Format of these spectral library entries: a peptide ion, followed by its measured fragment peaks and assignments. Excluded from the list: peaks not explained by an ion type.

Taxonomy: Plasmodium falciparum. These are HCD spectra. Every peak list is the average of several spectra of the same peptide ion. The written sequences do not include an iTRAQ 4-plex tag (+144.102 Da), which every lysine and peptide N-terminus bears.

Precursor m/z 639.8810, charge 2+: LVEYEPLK
136.076 124 immonium Y
145.109 650 tag ion
183.150 36 int PL-CO
201.124 24 int VE-CO
211.145 18 int PL
227.103 22 int EP
229.119 47 int VE
230.198 161 a1+
258.194 372 b1+
265.118 35 int EY-CO
275.103 17 int EY-H2O
291.215 829 y1+
293.114 47 int EY
329.268 32 a2+
357.263 122 b2+
390.167 15 int YEP
392.183 18 int VEY
404.300 161 y2+
458.310 51 a3+
483.343 21 y3-H2O+
486.306 338 b3+
501.353 999 y3+
612.385 146 y4-H2O+
621.375 49 a4+
630.397 78 y4+
630.878 26 precursor-H2O++
649.369 97 b4+
750.417 19 a5+
778.412 132 b5+
793.460 120 y5+
904.493 39 y6-H2O+
922.503 108 y6+
1021.571 117 y7+
Assignment confidence: 0.99

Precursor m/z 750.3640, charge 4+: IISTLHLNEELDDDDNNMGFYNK
110.069 468 immonium H
136.073 386 immonium Y
145.105 347 tag ion
203.062 60 int DD-CO
228.129 72 int LN
229.088 70 int NN
230.073 54 int DN
230.193 72 a1+
231.056 135 int DD
244.088 84 int NE
251.145 52 int LH
258.188 165 b1+
291.209 753 y1+
346.081 76 int DDD
371.270 110 b2+
373.128 75 int NEE
388.224 175 y2-NH3+
405.249 999 y2+
458.302 69 b3+
461.788 115 b7++
518.808 236 b8++
541.338 296 b4-H2O+
551.284 55 y3-NH3+
559.348 171 b4+
568.312 641 y3+
583.329 308 b9++
639.341 67 b10-NH3++
647.850 478 b10++
654.421 303 b5-H2O+
672.432 201 b5+
704.390 116 b11++
715.380 200 y4+
755.375 55 y5-NH3+
761.905 157 b12++
772.401 603 y5+
781.495 60 a6+
809.490 173 b6+
819.418 74 b13++
876.933 61 b14++
903.440 95 y6+
922.574 86 b7+
934.445 85 b15++
Assignment confidence: 0.99

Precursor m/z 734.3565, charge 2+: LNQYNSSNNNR
136.076 436 immonium Y
145.109 999 tag ion
175.120 526 y1+
184.073 347 int NS-H2O
202.083 191 int NS
229.094 619 int NN
230.199 299 a1+
258.195 376 b1+
272.137 180 y2-NH3+
289.163 496 y2+
343.138 130 int NNN
372.238 362 b2+
386.180 132 y3-NH3+
403.207 554 y3+
472.303 258 a3+
500.298 618 b3+
604.282 179 y5+
635.366 180 a4+
663.363 253 b4+
691.313 478 y6+
725.845 544 precursor-NH3++
777.406 153 b5+
805.358 559 y7+
968.423 790 y8+
1079.454 194 y9-NH3+
1096.482 455 y9+
1193.500 153 y10-NH3+
1210.525 991 y10+
Assignment confidence: 0.99